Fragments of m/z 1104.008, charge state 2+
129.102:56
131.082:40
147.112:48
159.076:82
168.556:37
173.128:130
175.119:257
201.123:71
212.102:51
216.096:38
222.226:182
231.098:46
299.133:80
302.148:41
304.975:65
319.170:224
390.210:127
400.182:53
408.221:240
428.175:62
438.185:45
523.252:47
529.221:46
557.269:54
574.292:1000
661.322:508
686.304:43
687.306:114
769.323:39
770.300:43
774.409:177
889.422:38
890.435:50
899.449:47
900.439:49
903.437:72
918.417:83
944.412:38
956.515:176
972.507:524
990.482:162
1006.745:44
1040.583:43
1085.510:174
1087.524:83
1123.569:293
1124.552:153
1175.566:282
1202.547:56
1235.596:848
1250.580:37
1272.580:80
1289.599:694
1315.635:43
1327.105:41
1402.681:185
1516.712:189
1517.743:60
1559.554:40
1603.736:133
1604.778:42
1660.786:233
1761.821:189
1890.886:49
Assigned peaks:
* 175.119 = y1
* 319.170 = y3
* 390.210 = y4
* 574.292 = y6
* 661.322 = y7
* 774.409 = y8
* 903.437 = y9
* 990.482 = y10
* 1175.566 = y12
* 1289.599 = y13
* 1402.681 = y14
* 1516.712 = y15
* 1603.736 = y16
* 1660.786 = y17
* 1761.821 = y18
* 1890.886 = y19
* 159.076 = b2
* 216.096 = b3
* 918.417 = b10
* 302.148 = y3-NH3
* 557.269 = y6-NH3
* 1272.580 = y13-NH3
* 299.133 = b4-H2O
* 428.175 = b5-H2O
* 529.221 = b6-H2O
* 131.082 = a2
* 173.128 = int. LS-CO
* 201.123 = int. LS
* 231.098 = int. TE
* 400.182 = int. PSAGS
Match: SAGTETGSNINANSELSPSAGSR
Posterior probability: 99%
Modified residues: none | Intensity explained: 58% | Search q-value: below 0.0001 | Protein: Sister chromatid cohesion protein PDS5 homolog A (Pds5a, Q6A026) | Measured neutral mass: 2206.001 Da | Residues whose order the peaks leave open: S1-A2, A12-N13, P18-S19, G21-S22

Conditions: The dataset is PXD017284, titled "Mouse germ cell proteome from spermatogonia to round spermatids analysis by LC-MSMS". The analysed material came from Mus musculus. Sample details: material: male germ cells; time: round spermatids; fraction: fraction 1. Proteins were subjected to digestion with trypsin. Fragmentation: HCD; instrument: Q Exactive HF.